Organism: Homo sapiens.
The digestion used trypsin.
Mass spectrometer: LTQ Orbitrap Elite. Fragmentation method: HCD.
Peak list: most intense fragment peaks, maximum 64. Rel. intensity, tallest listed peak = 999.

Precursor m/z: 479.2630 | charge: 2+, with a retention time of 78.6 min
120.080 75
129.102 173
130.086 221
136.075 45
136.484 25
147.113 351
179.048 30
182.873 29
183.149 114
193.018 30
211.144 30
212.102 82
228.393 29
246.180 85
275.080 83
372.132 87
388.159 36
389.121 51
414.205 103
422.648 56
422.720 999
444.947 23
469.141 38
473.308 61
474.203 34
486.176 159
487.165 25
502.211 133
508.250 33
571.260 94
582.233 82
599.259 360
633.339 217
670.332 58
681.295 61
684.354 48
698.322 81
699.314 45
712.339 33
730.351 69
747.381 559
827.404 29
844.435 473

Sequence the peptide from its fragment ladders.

Since the precursor at m/z 479.2630 has charge 2+, its neutral mass is 956.511 Da.

Beginning at water plus a proton (19.018), read the y ions from the C-terminus:
y1 147.113: +128.095 = K
y2 246.180: +99.067 = V
y4 473.308: +227.128 = a gap that could be A + R, or L/I + N, or Q + V
y5 633.339: +160.031 = C(+57.02)
y6 747.381: +114.042 = N
y7 844.435: +97.054 = P
Remainder from the last y ion to MH+: 113.08 = L/I

Take a proton (1.007) as the start and read the b series from the N-terminus:
b2 211.144: +210.137 = a gap that could be L/I + P
b(n) 599.259: +388.115 = residues not identified by this step
b(n) 712.339: +113.080 = L/I
Last b ion to MH+ minus water: 227.17 = a gap that could be K + V

Between the cleavages of b 599.259 and y 473.308, by the precursor mass: 114.04 = N

Match: LPNC[Carbamidomethyl]NLVK, calculated mass 956.511 Da. The mass differences alone cannot distinguish L from I.

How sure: 0.99
Explained peaks: y1 at 147.11 | y2 at 246.18 | y4 at 473.31 | y5 at 633.34 | y6 at 747.38 | y7 at 844.44 | y7++ at 422.72 | b2 at 211.14 | b5 at 599.26 | b6 at 712.34 | y1-H2O at 129.10 | y1-NH3 at 130.09 | y6-NH3 at 730.35 | y7-NH3 at 827.40 | y7-NH3++ at 414.21 | b5-NH3 at 582.23 | a2 at 183.15 | a6 at 684.35 | int. PN at 212.10 | int. NC[Carbamidomethyl] at 275.08 | int. PNC[Carbamidomethyl] at 372.13 | int. NC[Carbamidomethyl]N at 389.12 | int. PNC[Carbamidomethyl]N at 486.18 | int. NC[Carbamidomethyl]NL at 502.21